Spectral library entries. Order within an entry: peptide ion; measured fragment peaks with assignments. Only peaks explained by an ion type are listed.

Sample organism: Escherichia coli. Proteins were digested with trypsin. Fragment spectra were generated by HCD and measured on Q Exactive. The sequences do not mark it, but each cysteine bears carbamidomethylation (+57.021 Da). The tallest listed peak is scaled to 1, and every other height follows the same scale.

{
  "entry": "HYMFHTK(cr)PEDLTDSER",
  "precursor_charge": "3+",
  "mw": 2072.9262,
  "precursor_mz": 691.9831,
  "MZ": [110.072,136.075,175.119,199.108,227.102,273.135,285.134,298.176,301.129,342.129,358.653,391.194,400.172,409.176,414.159,416.175,432.171,498.231,506.216,507.237,531.241,551.243,579.239,607.268,677.796,685.977,688.303,716.298,720.353,739.352,748.357,799.338,835.379,959.939,964.421,968.944,1013.474,1061.476,1257.594,1358.648],
  "I": [1.00,0.04,0.17,0.07,0.07,0.20,0.05,0.04,0.23,0.13,0.08,0.25,0.05,0.06,0.08,0.04,0.06,0.15,0.05,0.12,0.14,0.05,0.15,0.14,0.06,0.05,0.06,0.08,0.22,0.04,0.05,0.09,0.25,0.04,0.12,0.06,0.04,0.85,0.07,0.07],
  "label": ["immonium H","immonium Y","y1","internal-PE-CO","internal-PE","a2","internal-FH","internal-TK(cr)","b2","internal-PED","b5++","y3","b6-H2O++","b6++","b3-H2O","internal-MFH","b3","b7-H2O++","y4","b7++","y9++","a4","b4","y5","b10++","parent-H2O+++","a5","b5","y6","y12-H2O++","y12++","b6-H2O","y7","y15-H2O++","y8","y15++","b7","y9","y10","y11"]
}
Match probability: 0.99

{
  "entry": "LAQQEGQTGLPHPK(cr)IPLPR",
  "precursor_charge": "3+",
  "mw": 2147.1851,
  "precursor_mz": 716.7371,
  "MZ": [101.071,110.072,157.134,175.120,185.129,268.165,272.172,313.187,444.787,482.310,561.844,646.898,697.424,789.960,854.489,888.569,910.003,918.517,1122.679],
  "I": [0.82,0.33,0.35,0.38,0.39,0.19,0.14,0.20,0.29,0.43,0.49,0.23,0.38,0.41,0.26,1.00,0.29,0.14,0.81],
  "label": ["immonium Q","immonium H","a2","y1","b2","internal-GLP","y2","b3","y7++","y4","y9++","y11++","y12++","y14++","y15++","y7","y16-NH3++","y16++","y9"]
}
Match probability: 0.99